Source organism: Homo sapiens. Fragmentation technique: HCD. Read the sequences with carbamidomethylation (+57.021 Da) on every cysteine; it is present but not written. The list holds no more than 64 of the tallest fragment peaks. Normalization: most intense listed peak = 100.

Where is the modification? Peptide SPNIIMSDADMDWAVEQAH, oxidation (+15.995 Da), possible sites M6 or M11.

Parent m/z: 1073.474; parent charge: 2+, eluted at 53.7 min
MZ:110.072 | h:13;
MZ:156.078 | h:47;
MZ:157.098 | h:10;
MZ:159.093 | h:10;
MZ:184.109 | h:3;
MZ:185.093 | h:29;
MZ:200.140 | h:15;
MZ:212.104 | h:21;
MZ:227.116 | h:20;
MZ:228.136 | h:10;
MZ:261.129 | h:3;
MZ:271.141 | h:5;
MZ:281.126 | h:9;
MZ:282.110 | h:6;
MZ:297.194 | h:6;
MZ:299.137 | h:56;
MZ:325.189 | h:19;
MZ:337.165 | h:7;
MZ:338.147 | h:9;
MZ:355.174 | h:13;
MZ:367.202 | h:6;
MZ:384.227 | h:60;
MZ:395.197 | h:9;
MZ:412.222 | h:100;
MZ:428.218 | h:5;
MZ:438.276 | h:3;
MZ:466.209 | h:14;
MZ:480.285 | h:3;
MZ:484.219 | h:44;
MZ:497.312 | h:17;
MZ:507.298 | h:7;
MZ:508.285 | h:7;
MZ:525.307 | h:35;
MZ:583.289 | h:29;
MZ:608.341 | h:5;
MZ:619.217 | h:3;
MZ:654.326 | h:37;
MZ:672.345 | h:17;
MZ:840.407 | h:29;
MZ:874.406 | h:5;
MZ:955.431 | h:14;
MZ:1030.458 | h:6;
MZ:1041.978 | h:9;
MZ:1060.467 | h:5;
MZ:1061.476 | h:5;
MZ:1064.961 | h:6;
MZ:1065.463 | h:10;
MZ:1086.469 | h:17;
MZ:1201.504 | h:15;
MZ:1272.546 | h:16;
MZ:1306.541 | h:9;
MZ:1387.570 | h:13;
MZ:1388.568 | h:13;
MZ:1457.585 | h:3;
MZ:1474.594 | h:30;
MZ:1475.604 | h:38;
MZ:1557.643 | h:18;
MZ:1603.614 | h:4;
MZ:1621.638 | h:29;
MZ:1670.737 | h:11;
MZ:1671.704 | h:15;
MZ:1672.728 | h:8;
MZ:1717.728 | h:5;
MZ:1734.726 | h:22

Ion evidence (b6 at 672.345, y9 at 1086.469 and y11 at 1272.546) fits M6, not M11. Site = M6; peptide = SPNIIM(ox)SDADMDWAVEQAH.

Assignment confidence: very strong, 99%
Marked peaks: 156.078 y1 | 227.116 y2 | 355.174 y3 | 484.219 y4 | 583.289 y5 | 654.326 y6 | 840.407 y7 | 955.431 y8 | 1086.469 y9 | 1201.504 y10 | 1272.546 y11 | 1387.570 y12 | 1474.594 y13 | 1621.638 y14 | 1734.726 y15 | 185.093 b2 | 299.137 b3 | 412.222 b4 | 525.307 b5 | 672.345 b6 | 874.406 b8 | 1060.467 b10 | 1306.541 b12 | 337.165 y3-18 | 338.147 y3-17 | 466.209 y4-18 | 1457.585 y13-17 | 1557.643 y14-64 | 1603.614 y14-18 | 281.126 b3-18 | 282.110 b3-17 | 395.197 b4-17 | 507.298 b5-18 | 508.285 b5-17 | 608.341 b6-64 | 1475.604 b13-17 | 157.098 a2 | 271.141 a3 | 384.227 a4 | 497.312 a5 | 1064.961 p-17^2 | 184.109 internal PN-28 | 200.140 internal NI-28 | 212.104 internal PN | 228.136 internal NI | 261.129 internal IM(ox) | 325.189 internal PNI | 428.218 internal AVEQ | 438.276 internal PNII | 110.072 Imm-H | 159.093 Imm-W | 1061.476 b10 13C | 1065.463 p-17^2 13C | 1388.568 y12 13C